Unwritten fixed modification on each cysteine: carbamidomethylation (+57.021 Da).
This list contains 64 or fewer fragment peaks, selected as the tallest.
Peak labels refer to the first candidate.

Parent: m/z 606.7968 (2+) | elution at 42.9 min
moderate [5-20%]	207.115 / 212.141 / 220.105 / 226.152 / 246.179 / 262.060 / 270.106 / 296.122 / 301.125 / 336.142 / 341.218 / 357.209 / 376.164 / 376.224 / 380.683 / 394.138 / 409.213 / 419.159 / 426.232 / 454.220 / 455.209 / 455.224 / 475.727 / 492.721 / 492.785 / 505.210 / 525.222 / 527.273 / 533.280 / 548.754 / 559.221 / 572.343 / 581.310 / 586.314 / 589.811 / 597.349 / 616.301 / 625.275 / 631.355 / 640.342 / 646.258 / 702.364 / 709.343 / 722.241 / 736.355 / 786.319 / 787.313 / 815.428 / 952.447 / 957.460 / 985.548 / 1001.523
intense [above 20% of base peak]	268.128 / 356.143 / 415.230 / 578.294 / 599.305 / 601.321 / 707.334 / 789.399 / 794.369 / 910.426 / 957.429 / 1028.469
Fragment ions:
415.230 → y(4)
578.294 → y(5)
707.334 → y(6)
794.369 → y(7)
957.429 → y(8)
1028.469 → y(9)
Proposed peptide: AIAYSEYGNPK
Confidence in the match: very high, 99%
Also possible: none found
Formula: C55H81N13O18; Precursor error: -2.6 ppm; Backbone bonds with an ion: 6 of 10; Protein match: Enoyl-[acyl-carrier-protein] reductase, mitochondrial (etr1, Q10488); Residues: 23-33; Organism: Schizosaccharomyces pombe

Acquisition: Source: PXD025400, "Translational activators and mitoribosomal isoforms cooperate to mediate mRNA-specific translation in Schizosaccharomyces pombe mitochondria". The biological material was derived from Schizosaccharomyces pombe 927. Experimental condition: material: mitochondria; extract: anti-cMyc immunoprecipitate. The proteins underwent trypsin digestion. The instrument used was timsTOF Pro.